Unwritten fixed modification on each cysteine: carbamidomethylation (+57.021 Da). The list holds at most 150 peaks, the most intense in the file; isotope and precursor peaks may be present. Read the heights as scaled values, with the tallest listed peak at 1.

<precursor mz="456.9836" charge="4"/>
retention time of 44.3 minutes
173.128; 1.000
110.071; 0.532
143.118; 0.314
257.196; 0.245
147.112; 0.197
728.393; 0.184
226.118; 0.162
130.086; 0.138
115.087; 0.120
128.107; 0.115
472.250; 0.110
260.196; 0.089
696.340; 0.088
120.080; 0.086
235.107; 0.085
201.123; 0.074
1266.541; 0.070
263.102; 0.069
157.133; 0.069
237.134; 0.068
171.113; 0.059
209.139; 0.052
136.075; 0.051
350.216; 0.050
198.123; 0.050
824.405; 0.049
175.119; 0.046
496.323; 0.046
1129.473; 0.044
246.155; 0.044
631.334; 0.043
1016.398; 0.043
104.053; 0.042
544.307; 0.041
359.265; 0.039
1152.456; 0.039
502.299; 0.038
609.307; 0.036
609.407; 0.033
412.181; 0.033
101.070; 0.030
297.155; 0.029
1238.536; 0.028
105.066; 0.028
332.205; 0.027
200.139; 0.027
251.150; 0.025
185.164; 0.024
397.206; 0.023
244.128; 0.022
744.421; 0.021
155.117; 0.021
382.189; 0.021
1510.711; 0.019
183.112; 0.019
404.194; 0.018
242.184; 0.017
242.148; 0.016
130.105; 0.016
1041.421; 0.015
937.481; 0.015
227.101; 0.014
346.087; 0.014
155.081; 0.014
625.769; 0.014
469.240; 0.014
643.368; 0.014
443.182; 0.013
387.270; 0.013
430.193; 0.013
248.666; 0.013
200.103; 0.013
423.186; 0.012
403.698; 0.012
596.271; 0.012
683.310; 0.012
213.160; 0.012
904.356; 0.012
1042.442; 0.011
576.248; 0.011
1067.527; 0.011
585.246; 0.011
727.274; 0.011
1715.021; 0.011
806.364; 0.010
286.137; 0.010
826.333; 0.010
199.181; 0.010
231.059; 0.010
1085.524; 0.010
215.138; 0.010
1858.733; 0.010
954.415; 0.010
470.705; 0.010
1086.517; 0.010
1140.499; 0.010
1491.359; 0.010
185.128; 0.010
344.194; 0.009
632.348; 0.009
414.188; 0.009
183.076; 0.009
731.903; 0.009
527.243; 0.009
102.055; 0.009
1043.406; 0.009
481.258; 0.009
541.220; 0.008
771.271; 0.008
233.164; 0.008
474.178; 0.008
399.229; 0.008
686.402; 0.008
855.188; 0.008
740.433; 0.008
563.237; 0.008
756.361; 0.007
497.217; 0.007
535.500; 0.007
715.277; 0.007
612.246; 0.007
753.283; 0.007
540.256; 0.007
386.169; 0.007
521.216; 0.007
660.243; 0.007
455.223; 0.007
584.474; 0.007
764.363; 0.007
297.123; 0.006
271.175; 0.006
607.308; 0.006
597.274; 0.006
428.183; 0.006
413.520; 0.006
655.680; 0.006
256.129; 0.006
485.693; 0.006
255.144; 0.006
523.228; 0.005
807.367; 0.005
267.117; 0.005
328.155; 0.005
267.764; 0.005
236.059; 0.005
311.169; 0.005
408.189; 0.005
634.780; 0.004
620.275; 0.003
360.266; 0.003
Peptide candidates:
1. SIPQADKDDDMLHVIK - fairly confident, 90%
Elemental formula: C78H129N21O27S
Calculated mass: 1823.9087 Da
Precursor mass error: -1.9 ppm
Intensity explained: 49%
Bonds covered: 7 of 15
Source protein: Oligopeptide/dipeptide ABC transporter, ATP-binding protein domain (HMPREF9195_01697, A0AA87TFU5)
Protein positions: 259-274
Observed mass: 1823.905 Da
Peak assignments:
147.112 y1
260.196 y2
359.265 y3
496.323 y4
248.666 y4(2+)
609.407 y5
1085.524 y9
201.123 b2
130.086 y1-NH3
242.184 y2-H2O
1510.711 y13-NH3
183.112 b2-H2O
173.128 a2
185.164 int(VI-CO)
198.123 int(PQ-CO)
200.103 int(QA)
209.139 int(HV-CO)
213.160 int(VI)
226.118 int(PQ)
231.059 int(DD)
237.134 int(HV)
244.128 int(DK)
251.150 int(LH)
297.155 int(PQA)
346.087 int(DDD)
350.216 int(LHV)
382.189 int(MLH)
412.181 int(PQAD)
430.193 int(ADKD)
481.258 int(MLHV)
497.217 int(DMLH)
101.070 imm. Q
104.053 imm. M
110.071 imm. H
360.266 y3+i

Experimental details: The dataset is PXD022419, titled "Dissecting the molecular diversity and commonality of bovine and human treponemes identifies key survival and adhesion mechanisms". Sample conditions: material: cell pellet. The enzyme used for digestion was trypsin. Which instrument? Q Exactive.